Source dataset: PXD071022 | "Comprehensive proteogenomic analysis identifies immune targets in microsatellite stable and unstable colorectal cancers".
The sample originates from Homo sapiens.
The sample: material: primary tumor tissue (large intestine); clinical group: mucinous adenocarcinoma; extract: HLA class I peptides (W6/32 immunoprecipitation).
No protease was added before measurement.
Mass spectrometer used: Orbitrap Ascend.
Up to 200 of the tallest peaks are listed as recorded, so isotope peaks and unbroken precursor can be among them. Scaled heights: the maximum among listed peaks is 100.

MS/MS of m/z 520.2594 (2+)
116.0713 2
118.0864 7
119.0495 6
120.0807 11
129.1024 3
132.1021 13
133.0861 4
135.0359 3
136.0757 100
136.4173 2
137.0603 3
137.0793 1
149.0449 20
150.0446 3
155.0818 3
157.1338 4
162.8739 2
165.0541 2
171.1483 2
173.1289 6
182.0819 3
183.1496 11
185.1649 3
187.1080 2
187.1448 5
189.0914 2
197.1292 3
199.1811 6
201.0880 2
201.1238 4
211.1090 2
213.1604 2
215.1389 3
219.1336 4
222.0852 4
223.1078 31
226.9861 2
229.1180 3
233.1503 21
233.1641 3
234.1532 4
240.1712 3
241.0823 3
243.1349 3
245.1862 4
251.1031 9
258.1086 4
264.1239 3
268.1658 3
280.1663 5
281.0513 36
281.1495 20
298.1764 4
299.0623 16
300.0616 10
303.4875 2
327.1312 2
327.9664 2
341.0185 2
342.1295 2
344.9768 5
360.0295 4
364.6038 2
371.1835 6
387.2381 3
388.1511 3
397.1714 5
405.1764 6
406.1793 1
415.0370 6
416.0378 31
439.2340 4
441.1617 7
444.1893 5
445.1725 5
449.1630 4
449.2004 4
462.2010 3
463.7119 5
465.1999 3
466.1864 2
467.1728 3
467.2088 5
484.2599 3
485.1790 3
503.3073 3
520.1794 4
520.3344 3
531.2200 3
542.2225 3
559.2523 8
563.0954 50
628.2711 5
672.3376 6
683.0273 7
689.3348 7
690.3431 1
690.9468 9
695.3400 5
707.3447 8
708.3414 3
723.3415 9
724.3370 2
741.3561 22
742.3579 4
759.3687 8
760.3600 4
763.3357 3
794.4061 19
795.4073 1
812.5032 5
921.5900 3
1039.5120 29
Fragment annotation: 118.0864 [y1 +V], 281.1495 [y2 +Y], 258.1086 [b2 +QE], 405.1764 [b3 +F], 462.2010 [b4 +G], 559.2523 [b5 +P], 672.3376 [b6 +I], 759.3687 [b7 +S], 241.0823 [b2-NH3], 388.1511 [b3-NH3], 444.1893 [b4-H2O], 445.1725 [b4-NH3], 542.2225 [b5-NH3], 741.3561 [b7-H2O], 1039.5120 [precursor], 268.1658 [int GPI], 280.1663 [int PIS-H2O], 298.1764 [int PIS], 120.0807 [imm(F)], 136.0757 [imm(Y)], 137.0793 [imm(Y) M+1], 406.1793 [b3 M+1], 742.3579 [b7-H2O M+1]
Proposed sequence: QEFGPISYV (99%)
Modifications: none
Formula: C49H70N10O15
Theoretical neutral mass: 1038.5022 Da
Explained intensity: 32%
Neutral mass: 1038.504 Da